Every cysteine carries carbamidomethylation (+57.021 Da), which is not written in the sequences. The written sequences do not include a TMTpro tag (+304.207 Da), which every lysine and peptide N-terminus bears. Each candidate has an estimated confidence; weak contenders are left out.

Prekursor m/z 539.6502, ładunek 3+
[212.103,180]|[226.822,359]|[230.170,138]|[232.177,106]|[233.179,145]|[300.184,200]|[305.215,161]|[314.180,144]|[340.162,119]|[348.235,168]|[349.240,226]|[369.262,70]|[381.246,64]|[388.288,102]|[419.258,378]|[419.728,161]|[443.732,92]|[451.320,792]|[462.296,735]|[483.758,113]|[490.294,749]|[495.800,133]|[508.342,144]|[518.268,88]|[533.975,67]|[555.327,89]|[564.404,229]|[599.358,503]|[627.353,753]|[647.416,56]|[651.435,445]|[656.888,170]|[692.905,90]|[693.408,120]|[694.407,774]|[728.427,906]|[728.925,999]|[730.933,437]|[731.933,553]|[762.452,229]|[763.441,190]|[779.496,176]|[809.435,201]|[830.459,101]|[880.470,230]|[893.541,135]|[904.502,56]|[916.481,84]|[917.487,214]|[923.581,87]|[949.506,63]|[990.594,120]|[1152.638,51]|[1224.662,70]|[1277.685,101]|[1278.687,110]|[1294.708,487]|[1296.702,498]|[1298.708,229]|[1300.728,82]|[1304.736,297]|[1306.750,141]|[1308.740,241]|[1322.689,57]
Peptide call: NAHPNQSLK (prob. 0.99)
Formula: C58[13C]14H119N17[15N]4O20
Mass error: -0.2 ppm
Intensity explained: 38%
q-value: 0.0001
Ions assigned:
451.320,y1+
564.404,y2+
651.435,y3+
779.496,y4+
893.541,y5+
990.594,y6+
495.800,y6++
419.258,b1+
490.294,b2+
627.353,b3+
314.180,b3++
419.728,b5++
483.758,b6++
381.246,y4-H2O++
555.327,y7-H2O++
518.268,b7-H2O++
462.296,a2+
599.358,a3+
533.975,p-NH3+++
340.162,int. PNQ
305.215,tag ion

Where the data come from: The peptides result from digestion with trypsin. Measurements were performed with Orbitrap Fusion Lumos as the instrument.